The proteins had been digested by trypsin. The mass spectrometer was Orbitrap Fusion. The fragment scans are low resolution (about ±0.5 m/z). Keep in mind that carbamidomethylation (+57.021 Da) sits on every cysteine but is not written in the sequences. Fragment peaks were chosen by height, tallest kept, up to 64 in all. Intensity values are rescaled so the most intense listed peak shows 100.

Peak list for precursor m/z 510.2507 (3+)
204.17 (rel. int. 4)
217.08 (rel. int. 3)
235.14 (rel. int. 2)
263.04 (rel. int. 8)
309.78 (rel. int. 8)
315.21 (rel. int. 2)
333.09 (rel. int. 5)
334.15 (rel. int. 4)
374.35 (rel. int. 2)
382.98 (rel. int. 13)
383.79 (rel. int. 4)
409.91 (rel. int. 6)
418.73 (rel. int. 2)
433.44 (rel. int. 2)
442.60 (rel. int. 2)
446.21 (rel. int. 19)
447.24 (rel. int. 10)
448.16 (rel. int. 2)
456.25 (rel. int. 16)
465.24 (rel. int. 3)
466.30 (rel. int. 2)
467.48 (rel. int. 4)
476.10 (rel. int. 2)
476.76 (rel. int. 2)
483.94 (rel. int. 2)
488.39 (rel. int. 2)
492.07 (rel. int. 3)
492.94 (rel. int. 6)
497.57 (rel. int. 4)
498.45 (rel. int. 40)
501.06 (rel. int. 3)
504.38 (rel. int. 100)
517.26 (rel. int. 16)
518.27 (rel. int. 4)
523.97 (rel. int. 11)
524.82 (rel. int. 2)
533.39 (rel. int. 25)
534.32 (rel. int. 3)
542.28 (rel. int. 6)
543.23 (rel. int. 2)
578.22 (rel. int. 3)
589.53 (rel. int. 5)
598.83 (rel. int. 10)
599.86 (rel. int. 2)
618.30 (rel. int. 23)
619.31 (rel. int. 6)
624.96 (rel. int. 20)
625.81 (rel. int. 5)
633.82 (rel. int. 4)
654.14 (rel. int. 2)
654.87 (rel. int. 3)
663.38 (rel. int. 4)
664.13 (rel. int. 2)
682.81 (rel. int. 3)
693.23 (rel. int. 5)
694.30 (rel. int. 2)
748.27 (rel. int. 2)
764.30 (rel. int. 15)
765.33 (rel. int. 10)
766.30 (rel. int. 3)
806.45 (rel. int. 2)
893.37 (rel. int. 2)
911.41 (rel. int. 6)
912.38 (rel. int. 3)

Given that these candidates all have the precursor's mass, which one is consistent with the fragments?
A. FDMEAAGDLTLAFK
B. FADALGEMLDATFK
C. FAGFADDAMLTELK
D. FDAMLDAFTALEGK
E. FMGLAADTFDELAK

It's D: FDAMLDAFTALEGK. Series b and y, matched ions: 2 for A, 4 for B, 1 for C, 18 for D and 1 for E.

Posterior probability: 99%
Peak assignments:
y2 204.17
b2 263.04
y3-H2O 315.21
y3 333.09
b7++ or y7++ 382.98
y8++ 418.73
y4 446.21
b8++ 456.25
b4 465.24
precursor-H2O+++ 504.38
y5 517.26
y5 M+1 518.27
y10-H2O++ 523.97
b10++ 542.28
b5 578.22
y6 618.30
y6 M+1 619.31
y12-H2O++ 624.96
y12++ 633.82
b12++ 663.38
b6 693.23
b6 M+1 694.30
b7 764.30
b8 911.41
b8 M+1 912.38